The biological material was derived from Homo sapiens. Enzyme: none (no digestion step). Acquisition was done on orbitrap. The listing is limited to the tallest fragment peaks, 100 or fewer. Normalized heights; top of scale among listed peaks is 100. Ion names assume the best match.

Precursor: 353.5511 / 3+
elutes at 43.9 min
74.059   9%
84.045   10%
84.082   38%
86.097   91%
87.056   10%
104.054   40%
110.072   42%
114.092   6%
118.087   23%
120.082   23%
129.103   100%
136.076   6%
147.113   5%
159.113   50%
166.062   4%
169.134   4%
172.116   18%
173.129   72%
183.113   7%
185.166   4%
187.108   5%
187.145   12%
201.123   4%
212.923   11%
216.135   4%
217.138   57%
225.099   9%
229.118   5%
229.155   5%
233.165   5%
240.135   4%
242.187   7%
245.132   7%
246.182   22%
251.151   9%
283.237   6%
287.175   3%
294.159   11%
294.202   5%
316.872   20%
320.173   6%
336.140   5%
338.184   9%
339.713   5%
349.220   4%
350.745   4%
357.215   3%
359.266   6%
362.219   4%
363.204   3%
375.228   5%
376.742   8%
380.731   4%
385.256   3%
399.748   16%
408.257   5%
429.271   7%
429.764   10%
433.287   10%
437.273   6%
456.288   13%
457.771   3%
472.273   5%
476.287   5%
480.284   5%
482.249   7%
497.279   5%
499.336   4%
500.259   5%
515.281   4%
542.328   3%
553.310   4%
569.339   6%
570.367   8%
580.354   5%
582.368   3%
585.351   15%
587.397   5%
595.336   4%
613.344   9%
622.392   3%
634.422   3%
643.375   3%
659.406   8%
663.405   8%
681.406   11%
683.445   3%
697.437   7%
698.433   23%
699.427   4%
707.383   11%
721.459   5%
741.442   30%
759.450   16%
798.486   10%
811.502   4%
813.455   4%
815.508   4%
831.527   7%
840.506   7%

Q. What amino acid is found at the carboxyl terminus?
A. Valine (V)

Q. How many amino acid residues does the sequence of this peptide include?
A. Residue count: 9.

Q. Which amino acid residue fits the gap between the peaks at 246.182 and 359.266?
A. The interval measures 113.084 and matches leucine or isoleucine (L/I), residue mass 113.084.

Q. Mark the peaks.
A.
y(1): 118.087
y(2): 246.182
y(3): 359.266
y(5): 634.422
y(6): 721.459
y(7)(2+): 429.764
b(2): 201.123
b(3): 338.184
b(5): 553.310
b(7): 813.455
y(2)-NH3: 229.155
y(7)-H2O: 840.506
b(2)-H2O: 183.113
b(3)-H2O: 320.173
a(2): 173.129
internal SKF: 363.204
internal SKFI: 476.287
internal HSKF: 500.259
K-NH3 immonium: 84.082
L/I immonium: 86.097
H immonium: 110.072
F immonium: 120.082

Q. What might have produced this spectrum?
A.
1. SLHSKFIKV (0.99)

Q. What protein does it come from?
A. Forkhead box protein O4 (FOXO4, P98177), residues 159 to 167.

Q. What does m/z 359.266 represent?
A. That peak, m/z 359.266, is y(3): the last 3 residues (IKV), charge 1+.

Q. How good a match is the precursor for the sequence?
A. +2.9 ppm, based on a calculated m/z of 353.5501.